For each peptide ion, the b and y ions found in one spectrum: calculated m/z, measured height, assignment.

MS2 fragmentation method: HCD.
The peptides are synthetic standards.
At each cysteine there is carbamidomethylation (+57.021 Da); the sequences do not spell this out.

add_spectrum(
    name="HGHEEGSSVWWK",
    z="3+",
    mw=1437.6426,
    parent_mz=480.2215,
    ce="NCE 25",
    mz_values=[295.620, 849.425, 519.271, 324.130, 333.192, 231.098, 705.372, 147.113, 332.147, 367.646, 920.386, 461.189, 618.340, 792.404, 411.162, 553.736, 460.696, 1106.465, 195.088, 821.317, 978.468, 647.253, 651.299, 590.232, 734.285, 166.577, 646.776, 309.674, 396.706, 353.190, 425.216, 622.788, 260.139],
    intensity_values=[100, 52, 50, 45, 39, 36, 32, 30, 29, 26, 21, 21, 19, 18, 16, 16, 11, 11, 9, 9, 9, 9, 8, 8, 6, 5, 4, 3, 3, 2, 1, 1, 1],
    label=["b5++", "y7", "y3", "b6++", "y2", "b4++", "y5", "y1", "b3", "b7++", "b9", "b4", "y4", "y6", "b8++", "b10++", "b9++", "b10", "b2", "b8", "y8", "b6", "y11++", "b5", "b7", "b3++", "b11++", "y4++", "y6++", "y5++", "y7++", "y10++", "y3++"]
)

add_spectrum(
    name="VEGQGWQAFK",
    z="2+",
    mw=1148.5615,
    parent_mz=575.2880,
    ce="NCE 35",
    mz_values=[921.458, 229.118, 147.113, 736.378, 365.218, 493.277, 1050.500, 294.181, 679.356, 286.140, 864.436],
    intensity_values=[100, 89, 68, 66, 33, 31, 29, 29, 21, 13, 9],
    label=["y8", "b2", "y1", "y6", "y3", "y4", "y9", "y2", "y5", "b3", "y7"]
)

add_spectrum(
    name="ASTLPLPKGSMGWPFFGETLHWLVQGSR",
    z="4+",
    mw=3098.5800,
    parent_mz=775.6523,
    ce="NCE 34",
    mz_values=[887.953, 887.457, 845.463, 765.397, 659.383, 982.522, 839.755, 546.299, 491.764, 838.931, 691.862, 591.974, 447.231, 260.124, 175.119, 319.172, 1382.718, 1095.606, 1140.608, 1196.653, 373.208, 1146.555, 159.076, 598.830, 548.307, 909.800, 1774.899, 1259.128, 1326.688, 1773.907, 1529.786, 663.352, 877.449, 1009.008, 1325.696, 947.495, 807.404, 663.847, 470.261, 262.151],
    intensity_values=[100, 92, 55, 53, 43, 43, 37, 33, 31, 30, 30, 27, 25, 24, 18, 16, 13, 11, 11, 11, 11, 9, 8, 8, 7, 7, 7, 7, 7, 7, 7, 6, 5, 5, 4, 4, 4, 4, 3, 2],
    label=["b17++", "y15++", "y7", "y13++", "y6", "y8", "y22+++", "y5", "y8++", "y14++", "y12++", "y15+++", "y4", "b3", "y1", "y3", "y12", "y9", "b12", "y10", "b4", "y20++", "b2", "y10++", "y9++", "y24+++", "b17", "y22++", "b13", "y15", "y13", "y11++", "y23+++", "y17++", "y11", "y25+++", "y21+++", "b13++", "b5", "y2"]
)

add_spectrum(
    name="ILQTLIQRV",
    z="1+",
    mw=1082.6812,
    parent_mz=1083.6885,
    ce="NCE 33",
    mz_values=[456.282, 569.366, 355.234, 966.609, 227.175, 682.450, 628.414, 515.330, 274.187, 402.246],
    intensity_values=[100, 64, 51, 43, 21, 20, 15, 13, 12, 10],
    label=["b4", "b5", "b3", "b8", "b2", "b6", "y5", "y4", "y2", "y3"]
)

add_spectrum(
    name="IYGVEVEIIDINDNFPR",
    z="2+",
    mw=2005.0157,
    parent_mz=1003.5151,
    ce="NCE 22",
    mz_values=[990.464, 1103.548, 1345.675, 762.353, 903.482, 1216.632, 790.398, 1016.566, 272.172, 661.356, 562.287, 1573.786, 875.437, 1444.743, 1131.593, 433.245, 334.176, 1244.677, 419.240, 648.310, 533.283, 277.155, 1734.859, 946.973, 865.441, 1729.875, 175.119, 1473.747, 787.396, 1587.790],
    intensity_values=[100, 84, 61, 58, 58, 52, 43, 38, 35, 35, 32, 30, 28, 28, 20, 19, 17, 16, 12, 12, 11, 10, 8, 7, 7, 4, 4, 2, 2, 2],
    label=["y8", "y9", "y11", "y6", "b8", "y10", "b7", "b9", "y2", "b6", "b5", "y13", "y7", "y12", "b10", "b4", "b3", "b11", "y3", "y5", "y4", "b2", "b15", "y16++", "y15++", "y15", "y1", "b13", "y13++", "b14"]
)

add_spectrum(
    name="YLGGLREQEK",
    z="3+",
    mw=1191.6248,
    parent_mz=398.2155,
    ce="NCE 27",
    mz_values=[458.746, 515.288, 459.246, 147.113, 277.155, 430.235, 276.155, 916.485, 533.257, 859.463, 404.214, 345.182, 689.358, 917.484, 401.725, 504.282, 391.198],
    intensity_values=[100, 43, 42, 16, 5, 5, 3, 3, 2, 2, 2, 1, 1, 1, 1, 1, 1],
    label=["y8++", "y9++", "b8++", "y1", "b2", "y7++", "y2", "y8", "y4", "y7", "y3", "y5++", "y5", "b8", "y6++", "b5", "b4"]
)

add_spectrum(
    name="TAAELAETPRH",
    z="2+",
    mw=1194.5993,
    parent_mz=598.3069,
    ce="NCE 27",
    mz_values=[710.358, 823.442, 639.321, 173.092, 373.172, 512.265, 510.278, 409.231, 1023.522, 244.129, 952.485, 486.256, 412.225, 557.293, 476.746, 156.077, 1040.537, 547.783, 686.336, 787.383, 312.178, 1094.559, 355.683],
    intensity_values=[100, 53, 52, 40, 40, 36, 33, 31, 29, 29, 26, 17, 10, 9, 8, 8, 7, 5, 4, 3, 2, 1, 1],
    label=["y6", "y7", "y5", "b2", "b4", "y9++", "y4", "y3", "y9", "b3", "y8", "b5", "y7++", "b6", "y8++", "y1", "b10", "y10++", "b7", "b8", "y2", "y10", "y6++"]
)

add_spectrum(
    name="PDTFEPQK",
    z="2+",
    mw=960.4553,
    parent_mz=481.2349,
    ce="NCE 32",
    mz_values=[372.224, 864.410, 147.113, 213.087, 749.383, 314.135, 648.335, 590.246, 501.267, 275.171, 461.203],
    intensity_values=[100, 71, 50, 47, 44, 24, 23, 19, 14, 8, 7],
    label=["y3", "y7", "y1", "b2", "y6", "b3", "y5", "b5", "y4", "y2", "b4"]
)